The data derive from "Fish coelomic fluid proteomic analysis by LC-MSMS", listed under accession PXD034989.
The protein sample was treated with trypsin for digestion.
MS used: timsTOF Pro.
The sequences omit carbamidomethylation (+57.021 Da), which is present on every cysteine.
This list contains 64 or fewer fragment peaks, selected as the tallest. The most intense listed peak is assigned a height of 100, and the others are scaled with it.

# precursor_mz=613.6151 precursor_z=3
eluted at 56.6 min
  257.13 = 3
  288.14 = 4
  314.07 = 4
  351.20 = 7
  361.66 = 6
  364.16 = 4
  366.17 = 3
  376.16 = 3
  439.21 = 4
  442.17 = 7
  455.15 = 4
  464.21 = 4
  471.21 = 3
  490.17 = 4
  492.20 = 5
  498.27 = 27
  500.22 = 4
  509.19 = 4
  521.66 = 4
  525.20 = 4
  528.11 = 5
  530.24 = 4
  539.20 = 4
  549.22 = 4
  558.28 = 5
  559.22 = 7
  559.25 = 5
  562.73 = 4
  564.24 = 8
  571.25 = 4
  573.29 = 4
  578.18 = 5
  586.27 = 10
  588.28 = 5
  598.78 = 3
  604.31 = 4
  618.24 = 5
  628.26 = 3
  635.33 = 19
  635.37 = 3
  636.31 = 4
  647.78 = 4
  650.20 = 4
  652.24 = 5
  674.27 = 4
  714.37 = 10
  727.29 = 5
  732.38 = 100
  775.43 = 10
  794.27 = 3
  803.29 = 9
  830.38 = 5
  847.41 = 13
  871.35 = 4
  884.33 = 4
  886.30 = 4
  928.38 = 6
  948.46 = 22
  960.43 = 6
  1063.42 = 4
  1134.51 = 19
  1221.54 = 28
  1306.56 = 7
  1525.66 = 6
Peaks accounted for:
* 351.20 = y3 +GFK
* 498.27 = y4 +F
* 635.33 = y5 +H
* 732.38 = y6 +P
* 847.41 = y7 +D
* 948.46 = y8 +T
* 1134.51 = y10 +GE
* 1221.54 = y11 +S
* 830.38 = y7-NH3
* 530.24 = y9-H2O++
* 559.25 = y10-NH3++
* 439.21 = PHFG internal
* 586.27 = PHFGF internal
Likeliest peptide: SLLGSCSGETDPHFGFK
Assignment confidence: near certain
PTMs: only the fixed ones | Calculated mass: 1837.8305 Da | Mass error: -3.8 ppm | Share of listed intensity explained: 52% | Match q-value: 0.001 | Residues the ladder does not order: S1-C6, G8-E9, G15-K17